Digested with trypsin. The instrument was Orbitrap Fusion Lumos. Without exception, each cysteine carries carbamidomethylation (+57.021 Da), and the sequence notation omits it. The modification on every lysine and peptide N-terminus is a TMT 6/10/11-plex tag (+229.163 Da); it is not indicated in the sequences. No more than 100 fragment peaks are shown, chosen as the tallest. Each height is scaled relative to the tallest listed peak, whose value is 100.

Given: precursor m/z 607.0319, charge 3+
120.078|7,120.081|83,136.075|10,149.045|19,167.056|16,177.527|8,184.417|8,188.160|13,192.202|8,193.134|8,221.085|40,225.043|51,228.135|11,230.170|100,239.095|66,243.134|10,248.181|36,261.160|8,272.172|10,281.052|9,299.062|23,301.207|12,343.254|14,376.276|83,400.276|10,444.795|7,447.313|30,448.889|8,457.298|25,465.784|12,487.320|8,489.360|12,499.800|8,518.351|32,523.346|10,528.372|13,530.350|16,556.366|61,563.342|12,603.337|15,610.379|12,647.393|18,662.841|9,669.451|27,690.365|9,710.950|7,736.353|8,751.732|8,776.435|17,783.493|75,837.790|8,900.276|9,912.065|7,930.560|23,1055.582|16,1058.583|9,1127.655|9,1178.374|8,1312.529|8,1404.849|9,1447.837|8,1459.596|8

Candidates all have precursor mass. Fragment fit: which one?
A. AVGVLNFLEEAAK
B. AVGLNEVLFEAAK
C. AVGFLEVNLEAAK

A, AVGVLNFLEEAAK.

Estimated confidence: almost certain
Fragment assignments:
120.08 → imm F
230.17 → whole tag
301.21 → b_1
376.28 → y_1
400.28 → b_2
447.31 → y_2
457.30 → b_3
518.35 → y_3
528.37 → a_4
556.37 → b_4
647.39 → y_4
669.45 → b_5
776.44 → y_5
783.49 → b_6
930.56 → b_7